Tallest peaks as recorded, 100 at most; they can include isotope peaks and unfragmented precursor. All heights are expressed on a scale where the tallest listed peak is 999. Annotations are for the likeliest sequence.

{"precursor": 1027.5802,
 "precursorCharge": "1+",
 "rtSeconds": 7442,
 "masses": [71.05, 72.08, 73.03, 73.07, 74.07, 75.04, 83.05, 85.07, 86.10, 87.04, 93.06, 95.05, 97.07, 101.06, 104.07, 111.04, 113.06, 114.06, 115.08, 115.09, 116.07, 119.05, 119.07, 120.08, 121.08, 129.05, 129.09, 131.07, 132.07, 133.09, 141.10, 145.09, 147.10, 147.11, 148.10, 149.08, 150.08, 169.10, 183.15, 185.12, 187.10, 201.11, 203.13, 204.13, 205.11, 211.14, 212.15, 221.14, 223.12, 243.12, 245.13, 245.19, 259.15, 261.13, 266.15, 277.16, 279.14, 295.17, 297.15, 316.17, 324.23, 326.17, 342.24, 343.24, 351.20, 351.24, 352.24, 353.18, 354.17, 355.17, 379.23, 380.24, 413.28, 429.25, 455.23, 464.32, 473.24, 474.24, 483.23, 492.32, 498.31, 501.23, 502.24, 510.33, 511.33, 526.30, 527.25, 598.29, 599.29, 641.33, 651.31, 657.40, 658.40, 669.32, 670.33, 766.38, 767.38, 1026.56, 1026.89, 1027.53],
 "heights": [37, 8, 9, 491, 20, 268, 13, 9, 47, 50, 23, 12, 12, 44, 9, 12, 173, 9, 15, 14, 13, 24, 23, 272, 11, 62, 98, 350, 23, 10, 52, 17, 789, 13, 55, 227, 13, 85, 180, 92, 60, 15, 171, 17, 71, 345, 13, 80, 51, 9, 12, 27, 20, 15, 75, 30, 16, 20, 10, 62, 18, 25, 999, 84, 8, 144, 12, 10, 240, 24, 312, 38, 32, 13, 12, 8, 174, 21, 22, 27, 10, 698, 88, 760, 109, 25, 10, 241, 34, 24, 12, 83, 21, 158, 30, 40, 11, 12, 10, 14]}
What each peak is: 245.19 y2 | 342.24 y3 | 413.28 y4 | 510.33 y5 | 657.40 y6 | 324.23 y3-H2O | 501.23 b4-NH3 | 598.29 b5-NH3 | 669.32 b6-NH3 | 766.38 b7-NH3 | 266.15 PAP internal | 316.17 FPA internal | 379.23 PAPI internal | 429.25 LFPA internal | 86.10 immonium L/I | 120.08 immonium F | 121.08 immonium F isotope | 343.24 y3 isotope | 380.24 PAPI internal isotope | 502.24 b4-NH3 isotope | 511.33 y5 isotope | 599.29 b5-NH3 isotope | 658.40 y6 isotope | 670.33 b6-NH3 isotope | 767.38 b7-NH3 isotope
Assignment: QELFPAPIL 99%
Chemical formula: C50H78N10O13 | Mass error: -2.0 ppm | Bond coverage: 5 of 8 | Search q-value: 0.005 | Source protein: Fc receptor-like A (FCRLA, Q7L513) | Taxon: Homo sapiens | Observed mass: 1026.573 Da

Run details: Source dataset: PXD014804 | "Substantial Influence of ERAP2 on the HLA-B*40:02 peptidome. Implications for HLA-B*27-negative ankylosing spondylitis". The sample analysed here came from Homo sapiens. No protease digestion was performed before the peptides were measured. Instrument: Q Exactive (fragmentation by HCD).